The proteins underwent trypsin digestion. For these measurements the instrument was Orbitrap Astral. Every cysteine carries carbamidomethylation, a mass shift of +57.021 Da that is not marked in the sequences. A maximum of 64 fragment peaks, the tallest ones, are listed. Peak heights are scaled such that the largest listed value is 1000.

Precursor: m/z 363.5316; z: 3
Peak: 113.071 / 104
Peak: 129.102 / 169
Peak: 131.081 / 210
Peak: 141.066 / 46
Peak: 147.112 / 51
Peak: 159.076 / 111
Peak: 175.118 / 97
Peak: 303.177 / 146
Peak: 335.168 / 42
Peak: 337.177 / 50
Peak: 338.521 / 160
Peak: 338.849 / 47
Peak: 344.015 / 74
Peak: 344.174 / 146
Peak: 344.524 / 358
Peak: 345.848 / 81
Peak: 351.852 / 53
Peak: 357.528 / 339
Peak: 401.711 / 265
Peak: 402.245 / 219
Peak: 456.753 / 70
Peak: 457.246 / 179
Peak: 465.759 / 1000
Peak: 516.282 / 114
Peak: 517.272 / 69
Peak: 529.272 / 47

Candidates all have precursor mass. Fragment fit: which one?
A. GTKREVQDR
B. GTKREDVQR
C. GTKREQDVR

Choice B, GTKREDVQR. Matched b and y ions by option: 6 for A, 9 for B and 6 for C.

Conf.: very high
Peak identities: 131.081 (a2+); 141.066 (b2-H2O+); 159.076 (b2+); 175.118 (y1+); 303.177 (y2+); 335.168 (b6-H2O++); 344.174 (b6++); 344.524 (y8+++); 357.528 (precursor-H2O+++); 401.711 (y6++); 402.245 (y3+); 456.753 (y7-H2O++); 457.246 (y7-NH3++); 465.759 (y7++); 516.282 (y8++); 517.272 (y4+); 529.272 (int KRED)